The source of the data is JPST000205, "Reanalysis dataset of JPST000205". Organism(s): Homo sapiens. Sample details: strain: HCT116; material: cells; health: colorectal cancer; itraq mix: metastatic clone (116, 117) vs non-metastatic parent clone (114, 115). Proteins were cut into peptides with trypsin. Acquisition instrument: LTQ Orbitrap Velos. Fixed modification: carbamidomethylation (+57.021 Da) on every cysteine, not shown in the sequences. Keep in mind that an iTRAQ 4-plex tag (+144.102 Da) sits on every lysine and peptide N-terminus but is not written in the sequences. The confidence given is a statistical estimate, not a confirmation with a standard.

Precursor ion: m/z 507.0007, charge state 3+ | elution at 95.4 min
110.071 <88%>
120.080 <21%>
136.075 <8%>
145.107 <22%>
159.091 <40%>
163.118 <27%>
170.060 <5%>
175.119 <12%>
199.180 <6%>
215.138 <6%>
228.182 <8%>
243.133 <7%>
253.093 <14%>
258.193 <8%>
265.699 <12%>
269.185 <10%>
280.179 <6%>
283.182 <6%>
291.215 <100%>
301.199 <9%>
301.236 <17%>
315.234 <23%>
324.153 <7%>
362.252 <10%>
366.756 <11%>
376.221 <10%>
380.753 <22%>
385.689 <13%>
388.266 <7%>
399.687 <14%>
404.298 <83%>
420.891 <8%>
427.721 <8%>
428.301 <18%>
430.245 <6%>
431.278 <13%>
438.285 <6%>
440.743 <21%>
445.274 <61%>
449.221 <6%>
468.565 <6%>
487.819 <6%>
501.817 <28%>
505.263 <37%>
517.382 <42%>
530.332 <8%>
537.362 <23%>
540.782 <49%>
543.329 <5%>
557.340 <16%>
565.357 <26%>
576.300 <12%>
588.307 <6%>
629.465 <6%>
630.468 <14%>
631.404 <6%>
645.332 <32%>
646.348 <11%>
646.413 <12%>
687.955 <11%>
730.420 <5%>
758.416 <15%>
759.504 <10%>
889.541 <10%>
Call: IKVMELLLK
Probability correct: 99%
Theoretical neutral mass: 1517.9944 Da
Precursor mass error: -9.3 ppm
Intensity explained: 37%
Bonds covered: 8 of 8
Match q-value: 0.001
Measured neutral mass: 1517.980 Da
Fragment annotation: y(1) at 291.215; y(2) at 404.298; b(5)++ at 445.274; y(3) at 517.382; b(6)++ at 501.817; b(3)++ at 315.234; b(4)++ at 380.753; tag ion at 145.107; y(4) at 630.468; b(2)++ at 265.699; y(5) at 759.504; b(5) at 889.541; b(1) at 258.193